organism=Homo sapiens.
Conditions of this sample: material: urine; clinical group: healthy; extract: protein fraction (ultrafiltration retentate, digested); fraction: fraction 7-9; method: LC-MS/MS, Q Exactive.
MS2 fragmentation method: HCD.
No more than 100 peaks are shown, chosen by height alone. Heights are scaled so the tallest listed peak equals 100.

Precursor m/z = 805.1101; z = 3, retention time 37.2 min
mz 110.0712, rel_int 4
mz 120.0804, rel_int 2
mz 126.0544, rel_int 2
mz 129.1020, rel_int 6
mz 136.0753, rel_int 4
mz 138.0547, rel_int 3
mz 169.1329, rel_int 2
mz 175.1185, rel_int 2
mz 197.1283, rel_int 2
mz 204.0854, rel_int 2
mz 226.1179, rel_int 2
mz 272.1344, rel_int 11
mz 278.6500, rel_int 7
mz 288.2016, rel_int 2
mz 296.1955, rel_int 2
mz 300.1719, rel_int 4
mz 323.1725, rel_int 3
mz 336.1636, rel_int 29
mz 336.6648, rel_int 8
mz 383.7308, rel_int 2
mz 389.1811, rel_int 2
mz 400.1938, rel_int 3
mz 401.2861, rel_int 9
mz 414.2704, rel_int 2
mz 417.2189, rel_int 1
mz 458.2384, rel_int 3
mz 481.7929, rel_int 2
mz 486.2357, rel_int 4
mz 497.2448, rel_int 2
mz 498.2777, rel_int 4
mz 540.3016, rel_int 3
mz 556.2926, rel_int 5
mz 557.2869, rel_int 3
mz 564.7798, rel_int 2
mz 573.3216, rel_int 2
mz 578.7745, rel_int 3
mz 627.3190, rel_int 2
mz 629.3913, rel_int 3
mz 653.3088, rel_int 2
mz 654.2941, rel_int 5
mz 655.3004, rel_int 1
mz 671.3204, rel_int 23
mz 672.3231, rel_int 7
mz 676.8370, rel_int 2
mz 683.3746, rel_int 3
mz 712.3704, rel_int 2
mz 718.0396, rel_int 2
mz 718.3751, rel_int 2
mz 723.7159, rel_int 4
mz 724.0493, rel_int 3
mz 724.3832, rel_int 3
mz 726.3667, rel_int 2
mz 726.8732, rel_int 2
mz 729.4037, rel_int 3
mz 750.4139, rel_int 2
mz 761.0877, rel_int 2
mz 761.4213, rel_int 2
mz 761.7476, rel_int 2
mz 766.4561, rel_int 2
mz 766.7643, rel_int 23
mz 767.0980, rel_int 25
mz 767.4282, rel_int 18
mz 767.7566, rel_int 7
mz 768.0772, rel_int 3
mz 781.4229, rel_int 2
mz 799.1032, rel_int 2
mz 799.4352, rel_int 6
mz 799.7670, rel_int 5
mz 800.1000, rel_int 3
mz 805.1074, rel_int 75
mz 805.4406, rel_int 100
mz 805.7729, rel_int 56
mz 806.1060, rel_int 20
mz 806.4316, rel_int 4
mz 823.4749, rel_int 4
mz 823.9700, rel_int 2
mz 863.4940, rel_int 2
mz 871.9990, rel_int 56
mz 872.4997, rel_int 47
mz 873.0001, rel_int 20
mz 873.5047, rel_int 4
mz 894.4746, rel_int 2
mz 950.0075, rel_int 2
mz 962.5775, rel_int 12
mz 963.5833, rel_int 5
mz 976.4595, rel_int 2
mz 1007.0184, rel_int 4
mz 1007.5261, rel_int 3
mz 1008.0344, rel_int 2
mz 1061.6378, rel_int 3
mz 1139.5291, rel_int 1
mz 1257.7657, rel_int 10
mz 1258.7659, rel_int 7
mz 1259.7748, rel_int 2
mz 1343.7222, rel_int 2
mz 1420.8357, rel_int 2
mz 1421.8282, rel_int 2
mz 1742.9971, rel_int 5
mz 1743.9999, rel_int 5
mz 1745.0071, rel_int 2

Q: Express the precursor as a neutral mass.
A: Applying (m/z − 1.00728) × 3 yields 2412.308 Da.

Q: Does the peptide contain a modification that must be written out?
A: No reportable modification.

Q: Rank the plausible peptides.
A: DQRRDPPQYPVVPVHLDRII
Confidence in the match: 98%

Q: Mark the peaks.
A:
401.2861  y3 +RII
629.3913  y5 +LD
766.4561  y6 +H
383.7308  y6^2+
962.5775  y8 +PV
481.7929  y8^2+
1061.6378  y9 +V
1257.7657  y11 +PV
1420.8357  y12 +Y
823.4749  y14^2+ +PQ
1742.9971  y15 +P
871.9990  y15^2+
766.7643  y19^3+
400.1938  b3 +DQR
556.2926  b4 +R
278.6500  b4^2+
671.3204  b5 +D
336.1636  b5^2+
497.2448  b8^2+ +PPQ
578.7745  b9^2+ +Y
676.8370  b11^2+ +PV
726.3667  b12^2+ +V
1007.0184  b17^2+
863.4940  y15-NH3^2+
653.3088  b5-H2O
654.2941  b5-NH3
976.4595  b8-NH3
1139.5291  b9-NH3
799.1032  p-H2O^3+
799.4352  p-NH3^3+
805.1074  p^3+
169.1329  int PV-CO
197.1283  int PV
226.1179  int PQ
272.1344  int RD
296.1955  int PVV
323.1725  int PPQ
389.1811  int PQY
486.2357  int PPQY
110.0712  imm. H
136.0753  imm. Y
336.6648  b5^2+ isotope
655.3004  b5-NH3 isotope
672.3231  b5 isotope
726.8732  b12^2+ isotope
767.0980  y19^3+ isotope
767.4282  y19^3+ 2nd isotope
767.7566  y19^3+ 3rd isotope
799.7670  p-NH3^3+ isotope
800.1000  p-NH3^3+ 2nd isotope
805.4406  p^3+ isotope
805.7729  p^3+ 2nd isotope
806.1060  p^3+ 3rd isotope
823.9700  y14^2+ isotope
872.4997  y15^2+ isotope
873.0001  y15^2+ 2nd isotope
873.5047  y15^2+ 3rd isotope
963.5833  y8 isotope
1007.5261  b17^2+ isotope
1008.0344  b17^2+ 2nd isotope
1258.7659  y11 isotope
1259.7748  y11 2nd isotope
1421.8282  y12 isotope
1743.9999  y15 isotope
1745.0071  y15 2nd isotope